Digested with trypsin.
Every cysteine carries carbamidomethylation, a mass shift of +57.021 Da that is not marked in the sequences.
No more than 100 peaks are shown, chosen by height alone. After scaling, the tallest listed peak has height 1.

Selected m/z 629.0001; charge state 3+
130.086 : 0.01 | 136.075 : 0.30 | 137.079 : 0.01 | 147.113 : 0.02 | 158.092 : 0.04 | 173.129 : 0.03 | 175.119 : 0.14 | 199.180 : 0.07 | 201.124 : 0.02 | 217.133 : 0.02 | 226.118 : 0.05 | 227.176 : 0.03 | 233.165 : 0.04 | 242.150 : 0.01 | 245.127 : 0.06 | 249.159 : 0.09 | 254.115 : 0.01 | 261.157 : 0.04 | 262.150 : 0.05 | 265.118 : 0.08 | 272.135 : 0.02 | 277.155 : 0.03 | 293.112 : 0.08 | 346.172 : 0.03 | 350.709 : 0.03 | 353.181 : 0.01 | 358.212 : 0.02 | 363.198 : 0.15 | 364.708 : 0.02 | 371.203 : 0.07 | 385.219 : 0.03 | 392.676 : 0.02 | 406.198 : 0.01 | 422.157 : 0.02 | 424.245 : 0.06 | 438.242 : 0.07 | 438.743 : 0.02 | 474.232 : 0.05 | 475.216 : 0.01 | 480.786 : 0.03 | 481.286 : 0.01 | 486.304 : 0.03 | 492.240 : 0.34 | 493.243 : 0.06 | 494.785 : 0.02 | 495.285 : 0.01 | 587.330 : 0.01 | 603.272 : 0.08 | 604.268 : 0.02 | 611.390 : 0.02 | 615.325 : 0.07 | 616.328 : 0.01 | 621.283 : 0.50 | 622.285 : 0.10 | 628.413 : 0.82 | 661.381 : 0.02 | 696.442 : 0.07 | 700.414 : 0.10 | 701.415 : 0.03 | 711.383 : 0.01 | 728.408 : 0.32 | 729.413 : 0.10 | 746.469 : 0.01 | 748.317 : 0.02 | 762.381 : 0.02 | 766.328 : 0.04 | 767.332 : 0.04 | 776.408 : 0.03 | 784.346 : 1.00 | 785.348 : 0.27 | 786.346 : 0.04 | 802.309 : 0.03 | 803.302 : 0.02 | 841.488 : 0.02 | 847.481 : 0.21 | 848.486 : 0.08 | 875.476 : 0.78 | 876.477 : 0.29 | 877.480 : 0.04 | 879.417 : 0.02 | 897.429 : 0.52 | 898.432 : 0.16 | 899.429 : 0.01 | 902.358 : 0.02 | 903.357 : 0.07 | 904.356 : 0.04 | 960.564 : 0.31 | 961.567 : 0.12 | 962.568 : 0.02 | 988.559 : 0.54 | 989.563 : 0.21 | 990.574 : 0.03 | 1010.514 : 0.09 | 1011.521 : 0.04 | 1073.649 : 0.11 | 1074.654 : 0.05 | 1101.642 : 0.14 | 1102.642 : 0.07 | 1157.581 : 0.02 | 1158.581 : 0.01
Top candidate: VDRPFLFIIYEETSR
How sure: 99%
Mass error: +0.2 ppm; Intensity explained: 85%; Backbone bonds with an ion: 11 of 14; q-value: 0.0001; Measured neutral mass: 1883.978 Da; Stretches of unproven order: V1-R3, P4-F5
Fragment ions: 136.075 imm. Y, 137.079 imm. Y 13C, 158.092 y(1)-17, 175.119 y(1), 199.180 internal II-28, 226.118 b(4)-17^2+, 227.176 internal II, 233.165 internal FL-28, 245.127 y(2)-17, 249.159 internal IY-28, 261.157 internal FL, 262.150 y(2), 265.118 internal YE-28, 272.135 internal DR, 277.155 internal IY, 293.112 internal YE, 346.172 y(3)-17, 358.212 internal PFL, 363.198 y(3), 364.708 b(6)^2+, 371.203 b(3), 392.676 y(6)^2+, 406.198 internal IYE, 422.157 internal YEE, 438.242 b(7)^2+, 438.743 b(7)^2+ 13C, 474.232 y(4)-18, 475.216 y(4)-17, 492.240 y(4), 493.243 y(4) 13C, 494.785 b(8)^2+, 495.285 b(8)^2+ 13C, 587.330 a(5), 603.272 y(5)-18, 615.325 b(5), 616.328 b(5) 13C, 621.283 y(5), 622.285 y(5) 13C, 700.414 a(6), 701.415 a(6) 13C, 711.383 b(6)-17, 728.408 b(6), 729.413 b(6) 13C, 766.328 y(6)-18, 767.332 y(6)-18 13C, 784.346 y(6), 785.348 y(6) 13C, 786.346 y(6) 13C2, 847.481 a(7), 848.486 a(7) 13C, 875.476 b(7), 876.477 b(7) 13C, 877.480 b(7) 13C2, 879.417 y(7)-18, 897.429 y(7), 898.432 y(7) 13C, 899.429 y(7) 13C2, 960.564 a(8), 961.567 a(8) 13C, 962.568 a(8) 13C2, 988.559 b(8), 989.563 b(8) 13C, 990.574 b(8) 13C2, 1010.514 y(8), 1011.521 y(8) 13C, 1073.649 a(9), 1074.654 a(9) 13C, 1101.642 b(9), 1102.642 b(9) 13C, 1157.581 y(9), 1158.581 y(9) 13C